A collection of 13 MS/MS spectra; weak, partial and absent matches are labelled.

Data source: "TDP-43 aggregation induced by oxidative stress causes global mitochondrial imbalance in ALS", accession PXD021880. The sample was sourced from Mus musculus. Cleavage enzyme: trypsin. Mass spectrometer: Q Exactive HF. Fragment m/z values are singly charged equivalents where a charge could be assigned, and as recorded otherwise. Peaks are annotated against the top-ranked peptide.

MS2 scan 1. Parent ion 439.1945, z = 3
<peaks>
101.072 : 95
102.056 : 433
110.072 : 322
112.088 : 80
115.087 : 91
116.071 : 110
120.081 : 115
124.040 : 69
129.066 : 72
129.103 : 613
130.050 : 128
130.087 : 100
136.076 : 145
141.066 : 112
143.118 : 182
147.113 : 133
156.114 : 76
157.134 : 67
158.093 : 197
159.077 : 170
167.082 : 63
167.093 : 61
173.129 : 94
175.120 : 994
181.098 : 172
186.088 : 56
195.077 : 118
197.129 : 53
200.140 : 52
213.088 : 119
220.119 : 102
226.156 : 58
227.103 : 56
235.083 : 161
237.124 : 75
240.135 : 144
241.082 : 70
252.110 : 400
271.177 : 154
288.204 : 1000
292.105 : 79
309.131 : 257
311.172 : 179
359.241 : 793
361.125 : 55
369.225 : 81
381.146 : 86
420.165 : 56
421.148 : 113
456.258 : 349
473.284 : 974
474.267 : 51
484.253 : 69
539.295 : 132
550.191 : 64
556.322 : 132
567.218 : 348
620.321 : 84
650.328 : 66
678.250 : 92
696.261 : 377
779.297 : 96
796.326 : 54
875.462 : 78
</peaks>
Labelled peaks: 102.06 [immonium E], 110.07 [immonium H], 112.09 [immonium R-17], 158.09 [y1-17], 175.12 [y1], 186.09 [internal NA], 271.18 [y2-17], 288.20 [y2], 292.11 [b2-17], 309.13 [b2], 359.24 [y3], 420.17 [b3-18], 421.15 [b3-17], 456.26 [y4-17], 473.28 [y4], 550.19 [b4-17], 556.32 [y5-64], 567.22 [b4], 620.32 [y5], 678.25 [b5-18], 696.26 [b5], 779.30 [b6-64]
Proposed sequence: [+57.0215]-NHEEEM[+15.9949]NALR, low, 50%; else NHE[+57.0215]EEM[+15.9949]NALR, very low, 15%
The peaks do not settle the modification site.

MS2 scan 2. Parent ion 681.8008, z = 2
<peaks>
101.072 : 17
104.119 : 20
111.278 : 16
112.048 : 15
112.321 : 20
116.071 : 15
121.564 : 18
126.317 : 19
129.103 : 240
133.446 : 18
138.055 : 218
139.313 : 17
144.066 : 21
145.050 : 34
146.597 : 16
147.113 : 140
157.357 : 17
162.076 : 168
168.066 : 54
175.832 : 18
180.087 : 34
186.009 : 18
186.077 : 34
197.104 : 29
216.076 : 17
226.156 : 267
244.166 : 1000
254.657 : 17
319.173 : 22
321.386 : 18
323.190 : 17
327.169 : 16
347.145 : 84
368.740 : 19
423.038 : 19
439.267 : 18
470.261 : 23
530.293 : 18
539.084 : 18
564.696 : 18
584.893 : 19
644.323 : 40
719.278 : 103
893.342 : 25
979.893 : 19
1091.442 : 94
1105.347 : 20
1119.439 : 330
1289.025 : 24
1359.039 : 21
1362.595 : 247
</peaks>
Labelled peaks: 129.10 [y1-18], 147.11 [y1], 197.10 [b2-17], 226.16 [y2-18], 244.17 [y2], 470.26 [y4], 644.32 [y6], 719.28 [b6], 893.34 [b8], 1091.44 [a10], 1119.44 [b10], 1362.60 [precursor]
Proposed sequence: GRSEC[+57.0215]D[+14.0157]SSPEPK, very low, 20%; else GRSE[+14.0157]C[+57.0215]DSSPEPK, very low, 20%
The peaks do not settle the modification site.

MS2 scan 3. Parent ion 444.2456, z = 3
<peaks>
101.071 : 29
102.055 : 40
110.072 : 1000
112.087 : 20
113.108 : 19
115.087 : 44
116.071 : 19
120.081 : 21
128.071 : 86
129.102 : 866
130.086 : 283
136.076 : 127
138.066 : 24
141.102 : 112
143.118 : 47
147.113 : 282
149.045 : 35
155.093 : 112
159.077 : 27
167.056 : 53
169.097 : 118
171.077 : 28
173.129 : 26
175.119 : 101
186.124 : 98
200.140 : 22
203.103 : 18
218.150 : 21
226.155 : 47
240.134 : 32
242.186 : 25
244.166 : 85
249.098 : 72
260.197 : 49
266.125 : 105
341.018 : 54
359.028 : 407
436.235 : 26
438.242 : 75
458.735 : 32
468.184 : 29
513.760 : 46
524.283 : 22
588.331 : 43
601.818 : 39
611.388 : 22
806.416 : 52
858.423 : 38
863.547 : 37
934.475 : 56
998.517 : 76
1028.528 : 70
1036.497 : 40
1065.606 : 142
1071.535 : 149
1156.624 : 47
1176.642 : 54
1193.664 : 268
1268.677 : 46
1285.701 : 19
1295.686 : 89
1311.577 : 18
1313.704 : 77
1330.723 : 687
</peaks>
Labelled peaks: 101.07 [immonium Q], 110.07 [immonium H], 112.09 [immonium R-17], 129.10 [y1-18], 130.09 [y1-17], 136.08 [immonium Y], 147.11 [y1], 242.19 [y2-18], 249.10 [b2-17], 260.20 [y2], 266.13 [b2], 438.24 [precursor-18^3], 468.18 [b4], 588.33 [y9-18^2], 863.55 [y6], 1065.61 [y8], 1071.54 [b8], 1176.64 [y9-17], 1193.66 [y9], 1330.72 [precursor]
Proposed sequence: HQSDRYVK[+57.0215]IK, medium, 70%

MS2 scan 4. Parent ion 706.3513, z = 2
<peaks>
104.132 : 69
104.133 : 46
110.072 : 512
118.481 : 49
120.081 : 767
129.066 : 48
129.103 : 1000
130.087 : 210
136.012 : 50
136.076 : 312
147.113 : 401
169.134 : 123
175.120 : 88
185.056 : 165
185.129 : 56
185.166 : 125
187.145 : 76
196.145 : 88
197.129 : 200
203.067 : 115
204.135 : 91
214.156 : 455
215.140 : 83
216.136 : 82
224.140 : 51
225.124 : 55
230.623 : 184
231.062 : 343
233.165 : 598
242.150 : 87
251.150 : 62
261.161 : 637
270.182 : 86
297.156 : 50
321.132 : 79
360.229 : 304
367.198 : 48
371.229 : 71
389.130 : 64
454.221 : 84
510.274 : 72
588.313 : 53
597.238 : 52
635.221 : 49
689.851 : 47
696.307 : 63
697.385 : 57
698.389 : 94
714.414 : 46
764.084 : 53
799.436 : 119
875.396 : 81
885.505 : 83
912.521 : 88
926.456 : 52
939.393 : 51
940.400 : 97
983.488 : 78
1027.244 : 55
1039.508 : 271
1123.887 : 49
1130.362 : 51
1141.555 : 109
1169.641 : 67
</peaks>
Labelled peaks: 120.08 [immonium F], 129.10 [y1-18], 130.09 [y1-17], 147.11 [y1], 233.17 [a2], 261.16 [b2], 360.23 [b3], 597.24 [y4], 696.31 [y5], 698.39 [b6-18], 875.40 [y7-64], 939.39 [y7]
Proposed sequence: LFVINEVC[+57.0215]E[+14.0157]M[+15.9949]K, fairly high, 90%
Monoisotopic mass: 1410.6887 Da

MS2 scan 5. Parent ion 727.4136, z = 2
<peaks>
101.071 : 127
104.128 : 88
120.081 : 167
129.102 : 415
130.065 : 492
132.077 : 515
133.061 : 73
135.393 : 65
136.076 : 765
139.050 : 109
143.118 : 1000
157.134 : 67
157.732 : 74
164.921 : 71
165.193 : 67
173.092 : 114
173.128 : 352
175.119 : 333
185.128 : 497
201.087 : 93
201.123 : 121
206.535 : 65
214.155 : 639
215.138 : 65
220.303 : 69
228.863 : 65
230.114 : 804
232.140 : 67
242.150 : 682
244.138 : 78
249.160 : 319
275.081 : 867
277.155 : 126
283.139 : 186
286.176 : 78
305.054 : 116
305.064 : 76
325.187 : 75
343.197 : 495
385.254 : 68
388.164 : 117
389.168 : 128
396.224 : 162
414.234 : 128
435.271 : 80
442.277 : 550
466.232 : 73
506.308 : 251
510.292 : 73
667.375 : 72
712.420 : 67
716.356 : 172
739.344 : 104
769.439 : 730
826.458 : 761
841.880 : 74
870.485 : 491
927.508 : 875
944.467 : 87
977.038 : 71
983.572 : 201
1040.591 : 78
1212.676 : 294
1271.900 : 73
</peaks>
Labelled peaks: 101.07 [immonium Q], 157.13 [a2], 175.12 [y1], 185.13 [b2], 286.18 [b3], 325.19 [internal TQL-18], 343.20 [internal TQL], 385.25 [y3], 396.22 [b4-18], 414.23 [b4], 510.29 [b5-17], 667.38 [b7-18], 769.44 [y6], 826.46 [y7], 927.51 [y8], 1040.59 [y9]
Proposed sequence: LATQLTGPVM[+57.0215]PIR, low, 55%

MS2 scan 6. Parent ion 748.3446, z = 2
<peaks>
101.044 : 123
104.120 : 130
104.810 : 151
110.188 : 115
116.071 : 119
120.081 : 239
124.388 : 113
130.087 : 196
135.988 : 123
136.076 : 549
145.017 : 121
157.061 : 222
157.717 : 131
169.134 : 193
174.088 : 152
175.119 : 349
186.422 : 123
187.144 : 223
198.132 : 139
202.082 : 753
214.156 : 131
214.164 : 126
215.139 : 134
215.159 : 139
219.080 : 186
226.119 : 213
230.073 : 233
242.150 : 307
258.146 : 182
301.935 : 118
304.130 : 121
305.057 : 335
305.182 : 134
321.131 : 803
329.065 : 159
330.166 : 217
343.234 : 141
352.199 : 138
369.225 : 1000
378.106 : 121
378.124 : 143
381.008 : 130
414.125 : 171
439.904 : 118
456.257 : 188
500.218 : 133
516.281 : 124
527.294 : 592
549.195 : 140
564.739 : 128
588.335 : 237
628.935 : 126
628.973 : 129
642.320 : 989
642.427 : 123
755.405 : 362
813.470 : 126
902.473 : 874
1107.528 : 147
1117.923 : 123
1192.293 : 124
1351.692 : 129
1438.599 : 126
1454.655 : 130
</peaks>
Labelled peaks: 120.08 [immonium F], 136.08 [immonium Y], 174.09 [a2], 175.12 [y1], 202.08 [b2], 352.20 [y3-17], 369.23 [y3], 414.13 [b4-17], 456.26 [y4], 527.29 [y5], 642.32 [y6], 755.41 [y7], 902.47 [y8]
Proposed sequence: NSNDYFIDASPPR, high, 99%
Monoisotopic mass: 1494.6739 Da
Termini: one end was not made by the enzyme

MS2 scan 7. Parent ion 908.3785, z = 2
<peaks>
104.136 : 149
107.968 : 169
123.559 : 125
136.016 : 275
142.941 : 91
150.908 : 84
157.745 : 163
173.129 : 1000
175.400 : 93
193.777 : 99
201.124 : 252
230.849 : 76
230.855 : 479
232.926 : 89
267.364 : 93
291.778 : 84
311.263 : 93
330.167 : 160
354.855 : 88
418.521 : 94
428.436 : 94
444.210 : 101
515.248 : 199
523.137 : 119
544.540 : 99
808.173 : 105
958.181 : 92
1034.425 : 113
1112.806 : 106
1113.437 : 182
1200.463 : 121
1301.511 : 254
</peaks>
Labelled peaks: 173.13 [a2], 201.12 [b2], 330.17 [b3], 444.21 [b4], 515.25 [b5], 1113.44 [y11], 1200.46 [y12], 1301.51 [y13]
Proposed sequence: TVENATSGETLEENGAGD, carrying a sodium ion in place of a proton (+21.982 Da) at an undetermined site, low, 40%

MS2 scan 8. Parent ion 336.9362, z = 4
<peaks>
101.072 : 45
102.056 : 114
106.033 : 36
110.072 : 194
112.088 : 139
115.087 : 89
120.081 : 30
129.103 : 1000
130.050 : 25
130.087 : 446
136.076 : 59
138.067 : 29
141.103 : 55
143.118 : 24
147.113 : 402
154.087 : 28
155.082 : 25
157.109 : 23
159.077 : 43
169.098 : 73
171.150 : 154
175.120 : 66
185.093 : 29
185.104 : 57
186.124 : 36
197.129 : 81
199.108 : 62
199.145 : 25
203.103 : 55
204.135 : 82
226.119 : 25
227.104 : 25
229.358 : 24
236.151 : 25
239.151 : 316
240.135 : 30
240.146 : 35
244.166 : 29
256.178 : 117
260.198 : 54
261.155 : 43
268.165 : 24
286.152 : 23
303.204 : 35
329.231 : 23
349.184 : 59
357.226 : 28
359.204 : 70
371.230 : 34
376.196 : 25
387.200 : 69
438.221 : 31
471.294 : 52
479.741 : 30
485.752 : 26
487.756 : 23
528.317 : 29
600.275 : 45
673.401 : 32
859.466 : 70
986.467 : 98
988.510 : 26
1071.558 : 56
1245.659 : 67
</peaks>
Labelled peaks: 101.07 [immonium Q], 102.06 [immonium E], 112.09 [immonium R-17], 129.10 [y1-18], 130.09 [y1-17], 147.11 [y1], 239.15 [b2-17], 256.18 [b2], 260.20 [y2], 329.23 [a3], 357.23 [b3], 371.23 [y3-17], 387.20 [internal RTE], 485.75 [y7-18^2], 600.28 [internal E[+57.0215]REQ], 673.40 [y5], 859.47 [y6], 988.51 [y7], 1245.66 [y9]
Proposed sequence: VRTEE[+57.0215]REQIK, low, 55%; else VRTEERE[+57.0215]QIK, very low, 10%; else VRTE[+57.0215]EREQIK, very low, 10%
The peaks do not settle the modification site.

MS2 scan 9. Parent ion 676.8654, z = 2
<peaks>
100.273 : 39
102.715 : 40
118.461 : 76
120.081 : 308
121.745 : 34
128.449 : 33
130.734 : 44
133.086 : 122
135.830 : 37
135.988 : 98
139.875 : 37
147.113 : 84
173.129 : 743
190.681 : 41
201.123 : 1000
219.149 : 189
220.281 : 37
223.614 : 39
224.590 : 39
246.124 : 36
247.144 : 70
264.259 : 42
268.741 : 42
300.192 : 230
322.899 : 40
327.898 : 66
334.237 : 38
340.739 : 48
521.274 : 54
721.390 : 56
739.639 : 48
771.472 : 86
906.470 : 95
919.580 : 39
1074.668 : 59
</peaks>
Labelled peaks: 120.08 [immonium F], 147.11 [y1], 173.13 [a2], 201.12 [b2], 219.15 [internal VF-28], 247.14 [internal VF], 300.19 [b3], 521.27 [y4], 721.39 [y6], 906.47 [y8]
Proposed sequence: SLVFANSISC[+71.0371]IK, medium, 70%

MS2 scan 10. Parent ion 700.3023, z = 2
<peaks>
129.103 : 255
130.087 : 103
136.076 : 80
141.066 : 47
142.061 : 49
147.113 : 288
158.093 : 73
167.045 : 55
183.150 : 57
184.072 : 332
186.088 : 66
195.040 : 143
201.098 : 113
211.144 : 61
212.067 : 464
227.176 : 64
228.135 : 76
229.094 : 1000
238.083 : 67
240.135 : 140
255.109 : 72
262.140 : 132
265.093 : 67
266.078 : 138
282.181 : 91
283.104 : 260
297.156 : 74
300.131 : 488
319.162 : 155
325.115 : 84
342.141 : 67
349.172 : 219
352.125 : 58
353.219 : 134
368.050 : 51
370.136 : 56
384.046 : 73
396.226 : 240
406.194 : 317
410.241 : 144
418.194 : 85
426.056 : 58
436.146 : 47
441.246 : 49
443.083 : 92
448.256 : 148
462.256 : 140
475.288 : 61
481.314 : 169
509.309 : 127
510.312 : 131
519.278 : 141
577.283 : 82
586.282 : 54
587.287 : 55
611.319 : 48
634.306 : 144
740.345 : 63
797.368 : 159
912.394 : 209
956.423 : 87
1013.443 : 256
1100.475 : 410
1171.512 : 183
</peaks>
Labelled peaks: 129.10 [y1-18], 130.09 [y1-17], 136.08 [immonium Y], 147.11 [y1], 158.09 [internal NA-28], 186.09 [internal NA], 201.10 [a2], 212.07 [b2-17], 229.09 [b2], 283.10 [b3-17], 300.13 [b3], 319.16 [y2], 370.14 [b4-17], 406.19 [y3], 519.28 [y4], 634.31 [y5], 797.37 [y6], 912.39 [y7], 1013.44 [y8], 1100.48 [y9], 1171.51 [y10]
Proposed sequence: NNASTDYDLSD[+57.0215]K, very low, 35%; else NNASTDYD[+57.0215]LSDK, very low, 25%; else NNASTD[+57.0215]YDLSDK, very low, 10%
The peaks do not settle the modification site.

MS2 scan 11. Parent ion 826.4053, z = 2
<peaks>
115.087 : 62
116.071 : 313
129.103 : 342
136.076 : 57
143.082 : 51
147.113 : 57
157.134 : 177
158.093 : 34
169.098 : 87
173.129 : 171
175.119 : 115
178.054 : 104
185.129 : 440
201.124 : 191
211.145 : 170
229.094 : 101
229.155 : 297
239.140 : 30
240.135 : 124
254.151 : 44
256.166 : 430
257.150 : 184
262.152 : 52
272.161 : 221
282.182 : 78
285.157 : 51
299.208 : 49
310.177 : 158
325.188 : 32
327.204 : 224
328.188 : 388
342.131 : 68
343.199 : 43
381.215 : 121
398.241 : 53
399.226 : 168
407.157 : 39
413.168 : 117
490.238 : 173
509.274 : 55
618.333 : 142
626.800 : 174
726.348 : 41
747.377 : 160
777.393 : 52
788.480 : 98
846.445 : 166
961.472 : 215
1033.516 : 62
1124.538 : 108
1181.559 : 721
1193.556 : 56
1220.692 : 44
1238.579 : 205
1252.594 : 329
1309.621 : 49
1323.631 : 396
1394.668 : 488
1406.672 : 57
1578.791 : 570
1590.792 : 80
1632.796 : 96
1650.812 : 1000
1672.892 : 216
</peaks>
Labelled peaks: nothing assigned
Proposed sequence: none found

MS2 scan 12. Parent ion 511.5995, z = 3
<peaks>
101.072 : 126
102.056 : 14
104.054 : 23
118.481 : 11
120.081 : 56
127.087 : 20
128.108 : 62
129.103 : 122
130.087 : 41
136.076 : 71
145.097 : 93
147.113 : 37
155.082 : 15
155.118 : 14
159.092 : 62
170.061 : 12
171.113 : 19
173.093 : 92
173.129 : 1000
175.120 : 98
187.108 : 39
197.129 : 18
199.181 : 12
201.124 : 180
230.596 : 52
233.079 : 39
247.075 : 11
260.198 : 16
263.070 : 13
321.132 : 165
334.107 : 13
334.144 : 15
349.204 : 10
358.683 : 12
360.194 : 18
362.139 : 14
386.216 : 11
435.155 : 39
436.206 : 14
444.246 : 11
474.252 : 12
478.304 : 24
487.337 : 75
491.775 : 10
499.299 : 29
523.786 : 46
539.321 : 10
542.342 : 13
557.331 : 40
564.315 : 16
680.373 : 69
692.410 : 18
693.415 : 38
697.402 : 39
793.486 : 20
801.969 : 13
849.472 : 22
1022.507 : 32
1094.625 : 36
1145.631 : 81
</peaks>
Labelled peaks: 159.09 [immonium W], 175.12 [y1], 349.20 [y6^2], 386.22 [y3], 474.25 [y8^2], 499.30 [y4], 523.79 [y9^2], 564.32 [y10-18^2], 680.37 [y6-17], 697.40 [y6], 1145.63 [y10]
Proposed sequence: GGSWVVIDPTINPR and a sodium ion in place of a proton (+21.982 Da), position not fixed by the fragments, low, 40%

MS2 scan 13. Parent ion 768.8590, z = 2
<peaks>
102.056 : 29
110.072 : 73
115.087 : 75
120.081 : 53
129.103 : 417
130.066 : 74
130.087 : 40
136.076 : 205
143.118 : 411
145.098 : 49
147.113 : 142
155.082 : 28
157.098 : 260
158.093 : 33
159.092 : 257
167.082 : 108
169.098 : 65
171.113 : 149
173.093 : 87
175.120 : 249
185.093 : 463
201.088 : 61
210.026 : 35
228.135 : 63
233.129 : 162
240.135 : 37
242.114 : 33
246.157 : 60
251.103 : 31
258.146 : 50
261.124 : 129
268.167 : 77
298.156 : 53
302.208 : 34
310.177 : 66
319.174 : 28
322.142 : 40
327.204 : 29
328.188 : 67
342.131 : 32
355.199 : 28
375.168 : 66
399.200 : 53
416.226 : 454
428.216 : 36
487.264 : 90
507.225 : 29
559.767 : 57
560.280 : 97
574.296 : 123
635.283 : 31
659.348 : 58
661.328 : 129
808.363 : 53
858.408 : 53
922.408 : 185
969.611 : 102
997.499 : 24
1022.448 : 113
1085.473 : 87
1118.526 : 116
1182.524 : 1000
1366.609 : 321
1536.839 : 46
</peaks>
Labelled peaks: 136.08 [immonium Y], 143.12 [a2], 171.11 [b2], 242.11 [internal PGS], 268.17 [b3], 327.20 [a4], 355.20 [b4], 375.17 [internal PYN], 574.30 [y6], 635.28 [y12^2], 661.33 [y7], 808.36 [y8], 858.41 [y9-64], 922.41 [y9], 1085.47 [y10], 1118.53 [y11-64], 1182.52 [y11], 1366.61 [y13]
Proposed sequence: GLPSPYNM[+15.9949]SAPGSRS, high, 99%
Monoisotopic mass: 1535.7038 Da
Termini: one end was not made by the enzyme